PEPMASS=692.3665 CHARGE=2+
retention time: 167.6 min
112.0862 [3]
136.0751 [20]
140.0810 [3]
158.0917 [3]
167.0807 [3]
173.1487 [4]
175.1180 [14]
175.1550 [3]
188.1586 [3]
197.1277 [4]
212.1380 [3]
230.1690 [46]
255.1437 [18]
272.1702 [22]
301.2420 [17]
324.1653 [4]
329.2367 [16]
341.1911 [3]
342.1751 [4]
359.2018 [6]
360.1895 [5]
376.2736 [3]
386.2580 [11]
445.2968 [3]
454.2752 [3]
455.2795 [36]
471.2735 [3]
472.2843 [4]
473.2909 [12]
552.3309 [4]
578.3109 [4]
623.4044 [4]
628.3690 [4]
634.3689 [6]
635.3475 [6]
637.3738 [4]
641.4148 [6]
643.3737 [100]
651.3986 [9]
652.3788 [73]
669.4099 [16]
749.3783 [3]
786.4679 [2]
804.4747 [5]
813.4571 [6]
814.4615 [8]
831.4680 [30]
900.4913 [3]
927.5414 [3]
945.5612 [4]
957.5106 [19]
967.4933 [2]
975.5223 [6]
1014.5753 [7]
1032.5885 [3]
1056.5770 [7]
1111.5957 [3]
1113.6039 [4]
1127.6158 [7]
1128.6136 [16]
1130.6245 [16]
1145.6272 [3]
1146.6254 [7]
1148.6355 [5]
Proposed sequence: [+229.1629]-VGS[+79.9663]PVYLSPR
Chance of being right: 99%
Modifications: a TMT 6/10/11-plex tag on the N-terminus and phosphorylation on S3
Molecular formula: C57[13C]4H100N14[15N]O19P
Monoisotopic mass: 1382.7162 Da
Error: +1.6 ppm
Intensity explained: 63%
Backbone bonds with an ion: 8 of 9
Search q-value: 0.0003
Taxon: Chlamydomonas reinhardtii
Neutral mass: 1382.718 Da
Assigned peaks: 112.0862: Imm-R-NH3, 136.0751: Imm-Y, 158.0917: y1-NH3, 175.1180: y1, 197.1277: int. PV, 230.1690: tag ion, 255.1437: y2-NH3, 272.1702: y2, 301.2420: a1, 329.2367: b1, 341.1911: y3-H2O, 342.1751: y3-NH3, 359.2018: y3, 360.1895: int. PVY, 386.2580: b2, 454.2752: y4-H2O, 455.2795: b3-H3PO4, 472.2843: y4, 552.3309: b4-H3PO4, 635.3475: y5, 643.3737: prec-H3PO4 2+, 651.3986: b5-H3PO4, 749.3783: b5, 813.4571: y7-H2O, 814.4615: b6-H3PO4, 831.4680: y7, 900.4913: y8-H3PO4, 927.5414: b7-H3PO4, 957.5106: y9-H3PO4, 1014.5753: b8-H3PO4

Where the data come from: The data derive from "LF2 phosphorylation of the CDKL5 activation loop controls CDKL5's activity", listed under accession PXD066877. Sample organism: Chlamydomonas reinhardtii. Sample details: method: TMT 6-plex, Q Exactive Plus. Enzyme used for proteolysis: trypsin. Fragmentation method: HCD.